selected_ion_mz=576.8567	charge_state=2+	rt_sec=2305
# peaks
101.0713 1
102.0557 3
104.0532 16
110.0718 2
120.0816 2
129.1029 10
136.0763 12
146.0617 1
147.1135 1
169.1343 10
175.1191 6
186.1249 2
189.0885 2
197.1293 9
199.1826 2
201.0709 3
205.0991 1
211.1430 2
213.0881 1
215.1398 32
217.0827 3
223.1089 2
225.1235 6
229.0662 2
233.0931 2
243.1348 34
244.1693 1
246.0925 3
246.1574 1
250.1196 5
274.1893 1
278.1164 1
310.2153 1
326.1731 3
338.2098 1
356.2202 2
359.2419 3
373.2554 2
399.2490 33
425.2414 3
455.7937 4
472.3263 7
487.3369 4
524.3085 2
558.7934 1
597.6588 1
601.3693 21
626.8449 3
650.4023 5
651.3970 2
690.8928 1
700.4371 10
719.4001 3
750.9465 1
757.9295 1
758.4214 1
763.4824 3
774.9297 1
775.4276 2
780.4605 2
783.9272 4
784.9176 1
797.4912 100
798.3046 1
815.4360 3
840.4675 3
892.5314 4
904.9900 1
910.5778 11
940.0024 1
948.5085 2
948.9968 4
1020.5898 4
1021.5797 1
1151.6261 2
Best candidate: EIIPVEVVVR (firm, 99%)
Modified residues: none | Cleavages seen: 8 of 9 | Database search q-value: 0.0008 | From protein: Phosphoribosylaminoimidazole-succinocarboxamide synthase (purC, A0A1M6IVI9) | Location: 85-94 | Measured neutral mass: 1151.699 Da | Specificity: one end was not made by the enzyme | Residues the ladder does not order: E1-I2
Peak annotations: y7 (797.4912); b2 (243.1348); y7++ (399.2490); a2 (215.1398); y5 (601.3693); y8 (910.5778); internal-PV-CO (169.1343); y6 (700.4371); internal-PV (197.1293); y4 (472.3263); y1 (175.1191); b2-H2O (225.1235); y8++ (455.7937); a1 (102.0557); internal-PVE (326.1731); internal-PVEV (425.2414); y3 (373.2554); b3 (356.2202); b7 (780.4605); internal-IP (211.1430); internal-PVEVV (524.3085); b3-H2O (338.2098); internal-IPV (310.2153); y2 (274.1893)

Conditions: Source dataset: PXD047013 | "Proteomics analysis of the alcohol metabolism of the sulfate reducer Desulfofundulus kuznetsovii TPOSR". Source species: Desulfofundulus sp. TPOSR. Sample conditions: strain: TPOSR (DSM 110707); genome: GCF_011393055.1; material: cells; treatment: lactate (20 mM) as electron donor; time: mid-exponential phase. The protease used was trypsin. Note that the data were acquired on Orbitrap Exploris 480 with HCD fragmentation.